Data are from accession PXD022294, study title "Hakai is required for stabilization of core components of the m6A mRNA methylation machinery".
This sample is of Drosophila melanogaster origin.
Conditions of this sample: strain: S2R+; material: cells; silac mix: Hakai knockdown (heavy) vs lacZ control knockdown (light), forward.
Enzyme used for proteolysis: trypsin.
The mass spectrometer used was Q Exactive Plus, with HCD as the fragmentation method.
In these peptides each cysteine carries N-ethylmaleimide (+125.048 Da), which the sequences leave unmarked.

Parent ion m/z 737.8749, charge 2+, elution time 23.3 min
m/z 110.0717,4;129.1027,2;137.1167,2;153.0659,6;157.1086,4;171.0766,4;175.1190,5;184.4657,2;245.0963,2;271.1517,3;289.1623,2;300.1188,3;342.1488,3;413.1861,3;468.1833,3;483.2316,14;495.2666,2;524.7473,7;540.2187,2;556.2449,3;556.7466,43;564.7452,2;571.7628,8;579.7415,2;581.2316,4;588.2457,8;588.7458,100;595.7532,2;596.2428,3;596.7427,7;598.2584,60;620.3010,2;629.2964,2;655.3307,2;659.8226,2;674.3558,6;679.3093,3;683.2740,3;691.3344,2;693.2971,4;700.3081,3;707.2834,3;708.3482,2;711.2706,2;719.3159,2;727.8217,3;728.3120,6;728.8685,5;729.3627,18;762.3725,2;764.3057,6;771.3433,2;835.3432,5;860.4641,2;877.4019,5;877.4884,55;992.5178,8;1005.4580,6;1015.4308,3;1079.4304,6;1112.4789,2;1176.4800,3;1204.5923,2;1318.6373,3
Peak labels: y1 175.1190; y2 289.1623; y7 877.4884; y8 992.5178; y10 1204.5923; y11 1318.6373; y11 2+ 659.8226; b2 271.1517; b4 483.2316; b5 598.2584; y1-H2O 157.1086; y7-NH3 860.4641; b5-NH3 581.2316; precursor-H2O 2+ 728.8685; precursor-NH3 2+ 729.3627
Candidate: RNPDDPKLYSNR
Certainty: 99%
Chemical formula: C62H99N21O21
Precursor mass error: +1.9 ppm
Bond coverage: 6 of 11
Protein: Stress-induced-phosphoprotein 1 (Stip1, Q9VPN5)
Residues: 339-350
Organism: Drosophila melanogaster
Neutral mass: 1473.735 Da
Stretches of unproven order: P3-D4, P6-S10